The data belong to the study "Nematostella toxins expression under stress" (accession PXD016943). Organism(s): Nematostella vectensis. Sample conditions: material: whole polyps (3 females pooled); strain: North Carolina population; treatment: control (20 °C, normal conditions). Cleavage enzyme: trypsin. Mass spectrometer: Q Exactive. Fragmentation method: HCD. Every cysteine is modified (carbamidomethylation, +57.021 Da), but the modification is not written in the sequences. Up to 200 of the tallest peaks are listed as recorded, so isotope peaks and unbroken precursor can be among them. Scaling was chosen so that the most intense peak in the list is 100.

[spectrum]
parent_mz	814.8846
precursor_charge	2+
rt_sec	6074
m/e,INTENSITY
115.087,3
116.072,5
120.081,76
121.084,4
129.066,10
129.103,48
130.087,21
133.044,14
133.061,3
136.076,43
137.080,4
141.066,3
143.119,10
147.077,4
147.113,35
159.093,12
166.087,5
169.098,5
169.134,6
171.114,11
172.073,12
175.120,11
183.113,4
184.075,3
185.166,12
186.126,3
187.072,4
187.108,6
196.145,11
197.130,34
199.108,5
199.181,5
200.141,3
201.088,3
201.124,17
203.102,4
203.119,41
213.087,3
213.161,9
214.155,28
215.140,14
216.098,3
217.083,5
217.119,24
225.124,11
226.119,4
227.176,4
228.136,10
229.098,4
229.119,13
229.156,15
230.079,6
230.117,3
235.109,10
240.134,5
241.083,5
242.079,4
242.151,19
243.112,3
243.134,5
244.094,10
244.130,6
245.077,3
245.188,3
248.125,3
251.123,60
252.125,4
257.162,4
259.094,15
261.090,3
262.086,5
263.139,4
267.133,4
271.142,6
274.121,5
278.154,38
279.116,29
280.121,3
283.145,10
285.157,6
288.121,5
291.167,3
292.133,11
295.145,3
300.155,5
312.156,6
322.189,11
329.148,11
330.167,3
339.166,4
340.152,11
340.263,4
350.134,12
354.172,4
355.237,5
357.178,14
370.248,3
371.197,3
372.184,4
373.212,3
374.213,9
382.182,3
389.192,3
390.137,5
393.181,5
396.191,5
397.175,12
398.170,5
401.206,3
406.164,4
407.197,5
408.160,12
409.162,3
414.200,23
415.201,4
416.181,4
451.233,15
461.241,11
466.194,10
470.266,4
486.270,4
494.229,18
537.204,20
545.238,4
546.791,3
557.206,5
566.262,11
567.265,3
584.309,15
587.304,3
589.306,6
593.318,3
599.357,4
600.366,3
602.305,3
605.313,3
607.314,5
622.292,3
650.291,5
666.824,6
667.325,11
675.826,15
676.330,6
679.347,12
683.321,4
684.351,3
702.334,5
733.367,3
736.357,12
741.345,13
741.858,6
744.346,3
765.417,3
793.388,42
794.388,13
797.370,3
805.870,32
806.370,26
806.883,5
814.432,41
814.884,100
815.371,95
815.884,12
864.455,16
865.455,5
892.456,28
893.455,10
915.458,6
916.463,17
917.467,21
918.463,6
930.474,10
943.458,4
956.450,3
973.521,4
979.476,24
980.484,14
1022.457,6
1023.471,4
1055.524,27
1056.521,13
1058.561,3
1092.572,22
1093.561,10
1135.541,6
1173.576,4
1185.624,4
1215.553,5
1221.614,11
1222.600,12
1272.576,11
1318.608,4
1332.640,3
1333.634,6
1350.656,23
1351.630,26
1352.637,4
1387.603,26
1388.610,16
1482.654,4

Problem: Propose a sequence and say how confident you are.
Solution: FMEEIDKEISEMK
How sure: confident, 99%

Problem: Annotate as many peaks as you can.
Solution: 120.081 imm F, 121.084 imm F iso1, 129.103 y(1)-H2O, 130.087 y(1)-NH3, 147.113 y(1), 251.123 a(2), 252.125 a(2) iso1, 278.154 y(2), 279.116 b(2), 280.121 b(2) iso1, 312.156 internal EIS-H2O, 330.167 internal EIS, 389.192 y(3)-H2O, 390.137 internal MEE, 407.197 y(3), 408.160 b(3), 409.162 b(3) iso1, 494.229 y(4), 537.204 b(4), 546.791 y(9) 2+, 589.306 y(5)-H2O, 602.305 y(10)-H2O 2+, 607.314 y(5), 622.292 a(5), 650.291 b(5), 666.824 y(11)-H2O 2+, 667.325 y(11)-NH3 2+, 675.826 y(11) 2+, 676.330 y(11) 2+ iso1, 736.357 y(6), 741.345 y(12) 2+, 805.870 parent-H2O 2+, 806.370 parent-H2O 2+ iso1, 814.884 parent 2+, 864.455 y(7), 865.455 y(7) iso1, 979.476 y(8), 980.484 y(8) iso1, 1022.457 b(8), 1092.572 y(9), 1135.541 b(9), 1221.614 y(10), 1332.640 y(11)-H2O, 1333.634 y(11)-NH3, 1350.656 y(11), 1351.630 b(11), 1352.637 b(11) iso1, 1482.654 b(12)

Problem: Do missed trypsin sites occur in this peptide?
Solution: Missed cleavage count: 1; located after K7.

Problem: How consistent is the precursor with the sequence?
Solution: Calc. m/z 814.8809, error +4.5 ppm.

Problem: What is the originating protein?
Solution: Actin-related protein 2/3 complex subunit 4 (NEMVEDRAFT_v1g236559, A7RRG4), residues 138 to 150.

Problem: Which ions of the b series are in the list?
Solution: b2, b3, b4, b5, b8, b9, b11 and b12.